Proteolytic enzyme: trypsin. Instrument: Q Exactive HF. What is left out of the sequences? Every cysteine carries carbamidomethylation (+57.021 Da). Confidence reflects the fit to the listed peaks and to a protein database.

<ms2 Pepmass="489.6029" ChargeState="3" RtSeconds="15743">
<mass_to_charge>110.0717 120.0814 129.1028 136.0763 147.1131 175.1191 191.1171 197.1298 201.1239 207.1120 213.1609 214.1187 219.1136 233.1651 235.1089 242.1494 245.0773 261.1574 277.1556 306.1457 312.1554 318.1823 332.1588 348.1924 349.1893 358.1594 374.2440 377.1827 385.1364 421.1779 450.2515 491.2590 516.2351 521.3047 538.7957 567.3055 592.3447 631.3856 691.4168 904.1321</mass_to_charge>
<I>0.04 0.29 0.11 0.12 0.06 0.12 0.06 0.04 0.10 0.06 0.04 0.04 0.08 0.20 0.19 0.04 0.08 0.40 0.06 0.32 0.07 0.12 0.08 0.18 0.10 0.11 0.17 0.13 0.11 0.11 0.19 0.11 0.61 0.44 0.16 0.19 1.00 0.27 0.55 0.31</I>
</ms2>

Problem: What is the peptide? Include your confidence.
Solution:
1. IFSADEIVAFINK | 99%

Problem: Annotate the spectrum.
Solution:
120.0814: imm(F)
129.1028: y1-H2O
147.1131: y1
191.1171: internal AF-CO
207.1120: internal FS-CO
213.1609: internal IV
219.1136: internal AF
233.1651: a2
235.1089: internal FS
245.0773: internal DE
261.1574: b2
306.1457: internal FSA
318.1823: internal VAF
348.1924: b3
358.1594: internal DEI
374.2440: y3
521.3047: y4
592.3447: y5
691.4168: y6